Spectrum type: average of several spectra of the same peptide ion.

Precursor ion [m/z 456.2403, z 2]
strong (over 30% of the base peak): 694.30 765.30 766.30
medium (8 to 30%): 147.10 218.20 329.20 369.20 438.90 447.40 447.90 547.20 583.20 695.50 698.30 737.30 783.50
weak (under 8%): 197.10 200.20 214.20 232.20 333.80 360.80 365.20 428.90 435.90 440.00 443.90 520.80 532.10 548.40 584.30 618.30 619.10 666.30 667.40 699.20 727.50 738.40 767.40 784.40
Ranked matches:
- GRDFAFAK 0.99
Modified residues: none; Formula: C42H62N12O11; Calculated monoisotopic mass: 910.4661 Da; Bond coverage: 5 of 7; Protein: Cytochrome bd-I ubiquinol oxidase subunit 1 (cydA, P0ABJ9); Location: 210-217; Species: Escherichia coli
Annotation:
765.30  b7
694.30  b6
766.30  b7 iso1
447.40  precursor-H2O++
329.20  b3
547.20  b5
583.20  y5
737.30  a7
218.20  y2
147.10  y1
698.30  y6
365.20  y3
666.30  a6
200.20  y2-H2O
584.30  y5 iso1
699.20  y6 iso1
197.10  b2-NH3
214.20  b2

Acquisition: The sample was taken from Escherichia coli. Fragmented using CID. Fragment masses are of low resolution, good to about 0.5 m/z.